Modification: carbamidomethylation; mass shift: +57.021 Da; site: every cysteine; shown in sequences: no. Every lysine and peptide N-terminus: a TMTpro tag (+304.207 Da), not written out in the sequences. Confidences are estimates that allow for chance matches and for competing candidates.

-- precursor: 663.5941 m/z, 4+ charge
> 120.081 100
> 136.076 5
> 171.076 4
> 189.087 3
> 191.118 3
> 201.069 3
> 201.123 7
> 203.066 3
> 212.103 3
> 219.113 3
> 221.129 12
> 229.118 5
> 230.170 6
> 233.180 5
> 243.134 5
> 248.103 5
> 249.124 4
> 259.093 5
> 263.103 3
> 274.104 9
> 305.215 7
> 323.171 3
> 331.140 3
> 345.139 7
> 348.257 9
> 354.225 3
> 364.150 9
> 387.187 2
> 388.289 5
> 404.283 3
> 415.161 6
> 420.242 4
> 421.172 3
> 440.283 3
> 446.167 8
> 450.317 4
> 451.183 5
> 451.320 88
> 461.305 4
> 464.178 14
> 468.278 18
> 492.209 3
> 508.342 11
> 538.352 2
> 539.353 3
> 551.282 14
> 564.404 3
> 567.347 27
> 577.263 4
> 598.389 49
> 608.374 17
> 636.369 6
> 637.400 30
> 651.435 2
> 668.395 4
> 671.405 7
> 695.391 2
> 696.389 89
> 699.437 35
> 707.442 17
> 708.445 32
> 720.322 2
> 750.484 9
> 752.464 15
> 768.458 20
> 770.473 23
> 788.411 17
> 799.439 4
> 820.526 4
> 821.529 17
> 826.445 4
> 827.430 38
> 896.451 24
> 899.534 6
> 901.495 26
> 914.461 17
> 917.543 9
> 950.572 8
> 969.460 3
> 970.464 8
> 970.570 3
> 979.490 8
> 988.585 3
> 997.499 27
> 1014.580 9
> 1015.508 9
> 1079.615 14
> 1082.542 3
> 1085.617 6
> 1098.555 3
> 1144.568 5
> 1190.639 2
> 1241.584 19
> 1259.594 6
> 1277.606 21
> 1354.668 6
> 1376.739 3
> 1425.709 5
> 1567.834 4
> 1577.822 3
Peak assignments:
ion	m/z
y1+ +K	451.320
y2+ +F	598.389
y3+ +T	699.437
y4+ +A	770.473
y5+ +F	917.543
y6+ +A	988.585
y8+ +SD	1190.639
b1+ +Y	468.278
b2+ +V	567.347
b3+ +E	696.389
b4+ +M	827.430
b5+ +S	914.461
b6+ +T	1015.508
b8+ +FD	1277.606
y4-H2O+	752.464
y5-H2O+	899.534
y6-H2O+	970.570
b5-H2O+	896.451
b6-H2O+	997.499
b7-H2O+	1144.568
b8-H2O+	1259.594
a1+	440.283
a2+	539.353
a3+	668.395
a4+	799.439
int. ST-H2O	171.076
int. ST	189.087
int. AF-CO	191.118
int. VE-CO	201.123
int. SD	203.066
int. AF	219.113
int. TF-CO	221.129
int. VE	229.118
int. TF	249.124
int. FD	263.103
int. ASD	274.104
int. ASDA	345.139
int. TFD	364.150
int. DIAS	387.187
int. SDAF	421.172
int. STFD	451.183
imm F	120.081
imm Y	136.076
intact tag	305.215
Interpretation: YVEMSTFDIASDAFATFK
Reliability: 99%
PTMs: only the fixed ones | Molecular formula: C110[13C]14H185N21[15N]4O36S | Calculated mass: 2650.3486 Da | Precursor mass error: -0.5 ppm | Intensity explained: 62% | Backbone bonds with an ion: 14 of 17 | Protein match: Calcium binding protein 39 (Cab39, A0A0G2JZH0) | Residues: 273-290 | Precursor neutral mass: 2650.347 Da | Stretches of unproven order: F7-D8, I9-A10, S11-D12

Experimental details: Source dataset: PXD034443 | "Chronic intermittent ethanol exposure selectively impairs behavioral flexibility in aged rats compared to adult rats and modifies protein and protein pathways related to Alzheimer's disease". Taxon: Rattus norvegicus. Recorded for this sample: material: hippocampus; time: aged (70 weeks old at start); tmt mix: ethanol gavage and water gavage rats; fraction: 7. Cleavage enzyme: trypsin. Instrument used: Q Exactive HF.